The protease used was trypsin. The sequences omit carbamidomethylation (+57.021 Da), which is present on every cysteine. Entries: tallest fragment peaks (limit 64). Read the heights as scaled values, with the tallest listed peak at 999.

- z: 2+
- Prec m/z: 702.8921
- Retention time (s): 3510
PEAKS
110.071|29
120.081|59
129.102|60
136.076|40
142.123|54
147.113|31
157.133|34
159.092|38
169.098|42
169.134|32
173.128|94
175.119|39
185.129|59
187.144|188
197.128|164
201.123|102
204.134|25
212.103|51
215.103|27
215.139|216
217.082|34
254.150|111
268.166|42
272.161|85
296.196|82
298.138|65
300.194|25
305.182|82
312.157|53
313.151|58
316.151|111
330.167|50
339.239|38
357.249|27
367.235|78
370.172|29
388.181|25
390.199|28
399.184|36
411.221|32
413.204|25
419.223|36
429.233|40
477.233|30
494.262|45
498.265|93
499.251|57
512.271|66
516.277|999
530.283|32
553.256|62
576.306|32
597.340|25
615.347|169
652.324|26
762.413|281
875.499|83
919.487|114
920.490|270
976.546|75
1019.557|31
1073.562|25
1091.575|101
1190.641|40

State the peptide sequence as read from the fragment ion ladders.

Since the precursor at m/z 702.8921 has charge 2+, its neutral mass is 1403.770 Da.

The y ions, taken from the C-terminus, build up from water plus a proton (19.018):
y1 147.113: +128.095 = K
y2 204.134: +57.021 = G
y3 305.182: +101.048 = T
y4 419.223: +114.041 = N
y5 516.277: +97.054 = P
y6 615.347: +99.070 = V
y7 762.413: +147.066 = F
y8 875.499: +113.086 = L/I
y9 976.546: +101.047 = T
y10 1091.575: +115.029 = D
y11 1190.641: +99.066 = V
From the last y ion up to MH+: 214.14 = possibly L/I + T

b ladder from the N-terminus, baseline proton = 1.007:
b2 215.139: +214.132 = possibly L/I + T
b4 429.233: +214.094 = possibly D + V
b5 530.283: +101.050 = T

What the steps support is (214.132 Da)VDTLFVPNTGK; they leave the rest open. Leu and Ile weigh the same, so both are written L.

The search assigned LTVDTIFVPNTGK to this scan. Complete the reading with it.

214.132 = LT (calculated 214.132)
Calculated mass 1403.766 Da; observed 1403.770 Da.

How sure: almost certain, 99%
Peak labels: 147.113 (y1) | 204.134 (y2) | 305.182 (y3) | 419.223 (y4) | 516.277 (y5) | 615.347 (y6) | 762.413 (y7) | 875.499 (y8) | 976.546 (y9) | 1091.575 (y10) | 1190.641 (y11) | 215.139 (b2) | 429.233 (b4) | 530.283 (b5) | 129.102 (y1-H2O) | 498.265 (y5-H2O) | 499.251 (y5-NH3) | 597.340 (y6-H2O) | 1073.562 (y10-H2O) | 197.128 (b2-H2O) | 296.196 (b3-H2O) | 411.221 (b4-H2O) | 512.271 (b5-H2O) | 187.144 (a2) | 173.128 (internal TV-CO) | 201.123 (internal TV) | 212.103 (internal PN) | 215.103 (internal VD) | 217.082 (internal DT) | 298.138 (internal TVD-H2O) | 312.157 (internal DTI-H2O) | 313.151 (internal PNT) | 316.151 (internal TVD) | 330.167 (internal DTI) | 370.172 (internal PNTG) | 477.233 (internal DTIF) | 120.081 (immonium F)